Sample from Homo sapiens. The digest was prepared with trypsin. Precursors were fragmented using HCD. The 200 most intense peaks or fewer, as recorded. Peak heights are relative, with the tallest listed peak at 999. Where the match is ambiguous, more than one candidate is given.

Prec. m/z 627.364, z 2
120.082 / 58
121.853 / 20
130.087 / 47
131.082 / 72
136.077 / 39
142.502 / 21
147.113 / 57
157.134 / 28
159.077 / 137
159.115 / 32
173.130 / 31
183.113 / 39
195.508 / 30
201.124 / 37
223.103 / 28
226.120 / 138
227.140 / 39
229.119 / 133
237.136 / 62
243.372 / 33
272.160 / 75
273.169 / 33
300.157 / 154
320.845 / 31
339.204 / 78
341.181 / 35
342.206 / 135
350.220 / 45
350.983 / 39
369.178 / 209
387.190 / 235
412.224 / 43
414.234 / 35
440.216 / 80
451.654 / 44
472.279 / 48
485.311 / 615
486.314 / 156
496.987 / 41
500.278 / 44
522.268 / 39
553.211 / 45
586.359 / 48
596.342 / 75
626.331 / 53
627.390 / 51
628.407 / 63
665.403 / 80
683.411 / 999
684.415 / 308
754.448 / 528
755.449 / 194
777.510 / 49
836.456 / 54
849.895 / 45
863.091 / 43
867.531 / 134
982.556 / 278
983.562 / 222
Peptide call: SAIDLAPTPQLK [0.99]
Modified residues: none
Matched intensity: 79%
From protein: Poly [ADP-ribose] polymerase tankyrase-2 (TNKS2, Q9H2K2)
Position in protein: 312-323
Observed mass: 1252.713 Da
Residues the ladder does not order: S1-A2, P9-L11
Fragment ions: 130.087 (y1-NH3) | 131.082 (a2) | 147.113 (y1) | 159.077 (b2) | 201.124 (int. ID-CO) | 226.120 (int. PQ) | 229.119 (int. ID) | 272.160 (b3) | 300.157 (int. AID) | 339.204 (int. PQL) | 342.206 (y6++) | 369.178 (b4-H2O) | 387.190 (b4) | 472.279 (a5) | 485.311 (y4) | 486.314 (y4 isotope) | 500.278 (b5) | 586.359 (y5) | 665.403 (y6-H2O) | 683.411 (y6) | 684.415 (y6 isotope) | 754.448 (y7) | 755.449 (y7 isotope) | 867.531 (y8) | 982.556 (y9) | 983.562 (y9 isotope)